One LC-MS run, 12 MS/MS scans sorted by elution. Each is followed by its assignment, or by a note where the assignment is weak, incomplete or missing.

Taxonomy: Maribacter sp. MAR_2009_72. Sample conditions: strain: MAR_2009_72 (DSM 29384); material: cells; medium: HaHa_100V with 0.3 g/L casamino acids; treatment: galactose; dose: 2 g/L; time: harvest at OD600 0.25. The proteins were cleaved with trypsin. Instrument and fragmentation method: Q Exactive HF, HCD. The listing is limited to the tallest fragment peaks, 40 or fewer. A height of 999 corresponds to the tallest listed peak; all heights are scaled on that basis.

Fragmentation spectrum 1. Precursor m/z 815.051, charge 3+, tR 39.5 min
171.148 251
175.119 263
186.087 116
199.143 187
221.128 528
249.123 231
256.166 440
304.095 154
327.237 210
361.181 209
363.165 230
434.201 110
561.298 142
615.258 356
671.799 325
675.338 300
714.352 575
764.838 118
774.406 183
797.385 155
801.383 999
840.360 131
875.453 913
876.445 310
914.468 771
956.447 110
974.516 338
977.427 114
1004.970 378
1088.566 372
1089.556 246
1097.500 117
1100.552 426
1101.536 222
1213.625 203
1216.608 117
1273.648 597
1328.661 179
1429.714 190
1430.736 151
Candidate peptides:
#1 TFNAPHGDHHDLWISPENAQR via the M+1 peak, near certain
Backbone bonds with an ion: 13 of 20; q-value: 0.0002; Residues the ladder does not order: T1-F2, H6-D8, P16-Q20
Labelled peaks: 175.119 (y1) | 186.087 (int(NA)) | 221.128 (a2) | 249.123 (b2) | 363.165 (b3) | 434.201 (b4) | 615.258 (b11++) | 671.799 (b12++) | 714.352 (y6) | 764.838 (b13++) | 801.383 (y7) | 840.360 (b8) | 914.468 (y8) | 956.447 (y16++) | 977.427 (b9) | 1004.970 (y17++) | 1097.500 (y19++) | 1100.552 (y9) | 1213.625 (y10) | 1328.661 (y11)

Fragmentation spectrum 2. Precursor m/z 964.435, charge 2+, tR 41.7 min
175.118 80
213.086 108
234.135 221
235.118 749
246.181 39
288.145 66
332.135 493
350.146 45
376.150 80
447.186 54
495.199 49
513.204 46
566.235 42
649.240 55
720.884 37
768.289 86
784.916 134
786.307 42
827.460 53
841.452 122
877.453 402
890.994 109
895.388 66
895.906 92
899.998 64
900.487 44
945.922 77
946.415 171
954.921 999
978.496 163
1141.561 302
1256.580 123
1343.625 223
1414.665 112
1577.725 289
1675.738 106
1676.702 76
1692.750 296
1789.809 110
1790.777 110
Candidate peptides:
#1 HPDYASDYTPSGANLYR via the M+1 peak, near certain
Backbone bonds with an ion: 10 of 16; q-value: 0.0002; Residues the ladder does not order: P10-Y16
Labelled peaks: 175.118 (y1) | 213.086 (int(PD)) | 235.118 (b2) | 332.135 (b3-H2O) | 350.146 (b3) | 376.150 (int(PDY)) | 447.186 (int(PDYA)) | 495.199 (b4-H2O) | 513.204 (b4) | 566.235 (b5-H2O) | 768.289 (b7-H2O) | 786.307 (b7) | 877.453 (y8) | 954.921 (parent-H2O++) | 978.496 (y9) | 1141.561 (y10) | 1256.580 (y11) | 1343.625 (y12) | 1414.665 (y13) | 1577.725 (y14) | 1675.738 (y15-NH3) | 1692.750 (y15) | 1789.809 (y16)

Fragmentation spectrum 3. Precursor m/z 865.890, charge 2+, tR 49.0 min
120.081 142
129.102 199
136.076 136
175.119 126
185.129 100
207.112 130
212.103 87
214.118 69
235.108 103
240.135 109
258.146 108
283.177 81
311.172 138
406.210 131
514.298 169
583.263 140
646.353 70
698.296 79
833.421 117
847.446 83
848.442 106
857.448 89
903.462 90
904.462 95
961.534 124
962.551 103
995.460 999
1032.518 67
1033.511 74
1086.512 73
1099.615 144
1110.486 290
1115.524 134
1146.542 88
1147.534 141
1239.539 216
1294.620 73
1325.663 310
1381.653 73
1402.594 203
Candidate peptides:
#1 SFN(+0.98)SFNEAADEAAISR via the M+1 peak, toss-up
#2 SFNSFN(+0.98)EAADEAAISR via the M+1 peak, long shot
Labelled peaks (first sequence): 120.081 (imm(F)) | 175.119 (y1) | 207.112 (a2) | 235.108 (b2) | 646.353 (y6) | 903.462 (y9) | 904.462 (y9 isotope) | 1146.542 (y11)

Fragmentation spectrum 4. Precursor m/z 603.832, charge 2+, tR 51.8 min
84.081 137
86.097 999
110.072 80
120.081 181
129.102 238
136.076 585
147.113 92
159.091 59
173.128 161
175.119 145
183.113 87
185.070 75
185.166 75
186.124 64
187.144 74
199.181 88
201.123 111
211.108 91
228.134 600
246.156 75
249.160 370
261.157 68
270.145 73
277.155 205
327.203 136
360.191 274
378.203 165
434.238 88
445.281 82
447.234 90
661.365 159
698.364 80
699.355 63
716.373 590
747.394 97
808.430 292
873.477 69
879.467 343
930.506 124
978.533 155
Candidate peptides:
#1 LNVAFNLTASR via the M+1 peak, very likely
Backbone bonds with an ion: 7 of 10; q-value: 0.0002; Residues the ladder does not order: L1-N2, N6-L7, A9-S10
Labelled peaks: 86.097 (imm(L/I)) | 120.081 (imm(F)) | 175.119 (y1) | 211.108 (b2-NH3) | 228.134 (b2) | 327.203 (b3) | 434.238 (y4) | 661.365 (y6) | 808.430 (y7) | 873.477 (b8) | 879.467 (y8) | 978.533 (y9)

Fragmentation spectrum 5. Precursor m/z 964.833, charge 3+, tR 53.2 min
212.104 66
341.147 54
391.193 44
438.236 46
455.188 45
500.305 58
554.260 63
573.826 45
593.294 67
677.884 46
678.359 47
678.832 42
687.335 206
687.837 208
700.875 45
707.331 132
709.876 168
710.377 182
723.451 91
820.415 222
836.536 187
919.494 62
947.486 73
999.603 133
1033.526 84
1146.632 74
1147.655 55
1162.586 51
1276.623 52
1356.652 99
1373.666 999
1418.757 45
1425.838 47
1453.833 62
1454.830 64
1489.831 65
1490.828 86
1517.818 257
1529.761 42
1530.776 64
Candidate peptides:
#1 RPLLGSVIYM(+15.99)SQGVPNENVINTTSER via the M+2 peak, near certain
Backbone bonds with an ion: 15 of 25; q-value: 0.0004; Residues the ladder does not order: R1-V7, S11-Q12, S24-R26
Labelled peaks: 212.104 (int(PN)) | 341.147 (int(PNE)) | 391.193 (y3) | 455.188 (int(PNEN)) | 500.305 (b9++) | 554.260 (int(PNENV)) | 573.826 (b10++) | 593.294 (y5) | 678.832 (y12-NH3++) | 687.335 (y12++) | 687.837 (y12++ isotope) | 700.875 (b13-H2O++) | 707.331 (y6) | 709.876 (b13++) | 710.377 (b13++ isotope) | 723.451 (b7) | 820.415 (y7) | 836.536 (b8) | 919.494 (y8) | 999.603 (b9) | 1033.526 (y9) | 1146.632 (b10) | 1162.586 (y10) | 1276.623 (y11) | 1356.652 (y12-NH3) | 1373.666 (y12) | 1418.757 (b13) | 1489.831 (a14) | 1490.828 (a14 isotope) | 1517.818 (b14) | 1529.761 (y14) | 1530.776 (y14 isotope)

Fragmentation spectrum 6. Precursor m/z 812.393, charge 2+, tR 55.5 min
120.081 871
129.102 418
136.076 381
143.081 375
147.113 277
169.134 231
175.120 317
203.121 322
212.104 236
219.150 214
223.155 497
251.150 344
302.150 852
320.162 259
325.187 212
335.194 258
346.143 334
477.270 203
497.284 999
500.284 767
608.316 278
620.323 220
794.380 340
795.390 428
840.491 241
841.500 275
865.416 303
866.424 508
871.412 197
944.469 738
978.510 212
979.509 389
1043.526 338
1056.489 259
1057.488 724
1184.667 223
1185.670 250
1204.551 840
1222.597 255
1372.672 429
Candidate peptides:
#1 MVDYAVSIEDPVER via the M+1 peak, very likely
Backbone bonds with an ion: 5 of 13; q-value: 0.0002; Residues the ladder does not order: M1-D3, Y4-A5, S7-D10, P11-E13
Labelled peaks: 136.076 (imm(Y)) | 175.120 (y1) | 203.121 (a2) | 346.143 (b3) | 500.284 (y4) | 944.469 (y8) | 1043.526 (y9)

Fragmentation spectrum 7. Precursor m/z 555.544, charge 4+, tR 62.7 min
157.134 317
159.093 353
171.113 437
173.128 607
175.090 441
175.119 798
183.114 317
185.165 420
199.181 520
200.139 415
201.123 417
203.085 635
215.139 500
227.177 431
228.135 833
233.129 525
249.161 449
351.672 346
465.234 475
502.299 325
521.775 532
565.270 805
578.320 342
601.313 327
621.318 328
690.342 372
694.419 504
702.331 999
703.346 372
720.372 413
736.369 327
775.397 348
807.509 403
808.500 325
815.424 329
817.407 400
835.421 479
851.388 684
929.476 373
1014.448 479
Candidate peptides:
#1 YLKVDDTVEILNIHGEGFR via the M+1 peak, very likely
Backbone bonds with an ion: 8 of 18; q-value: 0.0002; Residues the ladder does not order: Y1-T7, V8-E9, G15-F18
Labelled peaks: 175.119 (y1) | 249.161 (a2) | 351.672 (y6++) | 465.234 (y8++) | 521.775 (y9++) | 565.270 (y5) | 578.320 (y10++) | 702.331 (y6) | 815.424 (y7) | 817.407 (b7-H2O) | 835.421 (b7) | 929.476 (y8)

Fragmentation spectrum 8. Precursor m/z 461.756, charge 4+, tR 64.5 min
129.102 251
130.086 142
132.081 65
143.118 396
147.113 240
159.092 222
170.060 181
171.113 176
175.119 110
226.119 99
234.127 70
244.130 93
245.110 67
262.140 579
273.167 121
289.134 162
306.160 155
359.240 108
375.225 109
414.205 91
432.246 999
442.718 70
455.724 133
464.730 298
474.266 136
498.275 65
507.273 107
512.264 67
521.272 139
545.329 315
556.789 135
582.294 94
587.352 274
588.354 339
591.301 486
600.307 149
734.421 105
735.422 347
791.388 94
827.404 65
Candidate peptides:
#1 GLFKEDHTLASVLGIDK via the M+1 peak, near certain
Backbone bonds with an ion: 11 of 16; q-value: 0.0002; Residues the ladder does not order: G1-L2, F3-H7
Labelled peaks: 129.102 (y1-H2O) | 130.086 (y1-NH3) | 143.118 (a2) | 147.113 (y1) | 171.113 (b2) | 244.130 (y2-H2O) | 245.110 (y2-NH3) | 262.140 (y2) | 273.167 (y5++) | 375.225 (y3) | 414.205 (b7++) | 432.246 (y4) | 455.724 (b8-H2O++) | 464.730 (b8++) | 512.264 (b9-H2O++) | 521.272 (b9++) | 545.329 (y5) | 556.789 (b10++) | 591.301 (b11-H2O++) | 600.307 (b11++) | 827.404 (b7)

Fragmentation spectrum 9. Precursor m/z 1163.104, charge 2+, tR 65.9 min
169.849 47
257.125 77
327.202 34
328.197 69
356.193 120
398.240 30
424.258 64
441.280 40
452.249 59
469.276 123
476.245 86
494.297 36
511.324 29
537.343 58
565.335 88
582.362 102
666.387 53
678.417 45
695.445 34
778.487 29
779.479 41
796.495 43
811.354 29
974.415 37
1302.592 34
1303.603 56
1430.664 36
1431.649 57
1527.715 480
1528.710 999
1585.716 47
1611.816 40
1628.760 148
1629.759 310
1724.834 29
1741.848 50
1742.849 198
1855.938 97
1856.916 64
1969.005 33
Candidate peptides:
#1 AANVLLLTPGASQIYYGDETAR via the M+2 peak, near certain
Backbone bonds with an ion: 11 of 21; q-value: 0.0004; Residues the ladder does not order: A1-N3, G10-A11, S12-I14, Y16-D18, E19-R22
Labelled peaks: 257.125 (b3) | 327.202 (int(NVL)) | 328.197 (a4) | 356.193 (b4) | 398.240 (int(ANVL)) | 441.280 (a5) | 452.249 (b5-NH3) | 469.276 (b5) | 476.245 (y4) | 565.335 (b6-NH3) | 582.362 (b6) | 678.417 (b7-NH3) | 695.445 (b7) | 778.487 (b8-H2O) | 779.479 (b8-NH3) | 796.495 (b8) | 811.354 (y7) | 974.415 (y8) | 1302.592 (y11) | 1303.603 (y11 isotope) | 1430.664 (y13) | 1527.715 (y14) | 1528.710 (y14 isotope) | 1628.760 (y15) | 1629.759 (y15 isotope) | 1724.834 (y16-NH3) | 1741.848 (y16) | 1742.849 (y16 isotope)

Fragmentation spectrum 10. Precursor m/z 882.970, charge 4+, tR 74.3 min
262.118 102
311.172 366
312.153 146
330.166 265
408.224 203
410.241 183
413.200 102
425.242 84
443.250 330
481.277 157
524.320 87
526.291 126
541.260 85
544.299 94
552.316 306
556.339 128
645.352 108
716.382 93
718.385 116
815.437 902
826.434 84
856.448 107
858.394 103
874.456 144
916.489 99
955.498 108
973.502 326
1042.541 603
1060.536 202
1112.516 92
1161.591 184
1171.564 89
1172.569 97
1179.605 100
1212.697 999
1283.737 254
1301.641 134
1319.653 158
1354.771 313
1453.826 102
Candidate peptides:
#1 LSEIITPSVEQALQGNVSGLAVSATSGTPGSTANIR via the M+3 peak, very likely
Backbone bonds with an ion: 10 of 35; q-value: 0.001; Residues the ladder does not order: L1-E3, T6-V22, S23-A24, G30-R36
Labelled peaks: 312.153 (b3-H2O) | 330.166 (b3) | 408.224 (y8++) | 413.200 (int(PSVE)) | 425.242 (b4-H2O) | 443.250 (b4) | 541.260 (int(PSVEQ)) | 556.339 (b5) | 718.385 (y7) | 815.437 (y8) | 916.489 (y9) | 955.498 (y10-H2O) | 973.502 (y10) | 1042.541 (y11-H2O) | 1060.536 (y11) | 1161.591 (y12) | 1179.605 (b11-H2O) | 1301.641 (y14-H2O) | 1319.653 (y14)

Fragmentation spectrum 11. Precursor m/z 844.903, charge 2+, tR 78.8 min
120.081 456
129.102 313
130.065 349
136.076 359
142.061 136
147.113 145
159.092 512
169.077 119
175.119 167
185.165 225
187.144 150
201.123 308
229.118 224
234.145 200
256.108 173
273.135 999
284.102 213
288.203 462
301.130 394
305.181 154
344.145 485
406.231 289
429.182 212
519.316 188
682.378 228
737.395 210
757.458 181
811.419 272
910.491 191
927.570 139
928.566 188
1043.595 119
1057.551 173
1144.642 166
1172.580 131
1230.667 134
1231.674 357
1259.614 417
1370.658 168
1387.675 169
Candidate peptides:
#1 NWQSDFVEYLTASK via the M+1 peak, near certain
Backbone bonds with an ion: 12 of 13; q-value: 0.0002; Residues the ladder does not order: N1-W2
Labelled peaks: 120.081 (imm(F)) | 129.102 (y1-H2O) | 136.076 (imm(Y)) | 147.113 (y1) | 159.092 (imm(W)) | 201.123 (int(VE-CO)) | 229.118 (int(VE)) | 234.145 (y2) | 273.135 (a2) | 284.102 (b2-NH3) | 301.130 (b2) | 305.181 (y3) | 406.231 (y4) | 519.316 (y5) | 682.378 (y6) | 811.419 (y7) | 910.491 (y8) | 1057.551 (y9) | 1172.580 (y10) | 1259.614 (y11) | 1370.658 (y12-NH3) | 1387.675 (y12)

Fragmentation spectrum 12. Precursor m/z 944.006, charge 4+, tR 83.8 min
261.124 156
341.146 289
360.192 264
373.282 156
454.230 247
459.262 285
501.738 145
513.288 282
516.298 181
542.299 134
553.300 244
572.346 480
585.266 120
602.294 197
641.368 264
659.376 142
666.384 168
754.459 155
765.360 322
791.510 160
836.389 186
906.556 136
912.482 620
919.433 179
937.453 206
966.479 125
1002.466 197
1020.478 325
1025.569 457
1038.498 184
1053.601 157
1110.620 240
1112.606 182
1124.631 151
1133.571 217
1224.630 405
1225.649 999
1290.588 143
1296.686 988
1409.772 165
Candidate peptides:
#1 SIPYVVLPENIVPGVANYYATTIAN(+0.98)GFDFASILIK via the M+2 peak, very likely
Backbone bonds with an ion: 9 of 34; Residues the ladder does not order: S1-V6, L7-N10, I11-T22, F27-D28, F29-I32, L33-K35
Labelled peaks: 341.146 (int(PEN)) | 360.192 (int(PYV)) | 373.282 (y3) | 454.230 (int(LPEN)) | 459.262 (int(PYVV)) | 542.299 (b5-H2O) | 553.300 (int(PENIV)) | 572.346 (int(PYVVL)) | 602.294 (int(PGVANY)) | 641.368 (b6-H2O) | 659.376 (b6) | 754.459 (b7-H2O) | 791.510 (y7) | 1053.601 (y9) | 1110.620 (y10) | 1112.606 (b10) | 1225.649 (y11) | 1296.686 (y12) | 1409.772 (y13)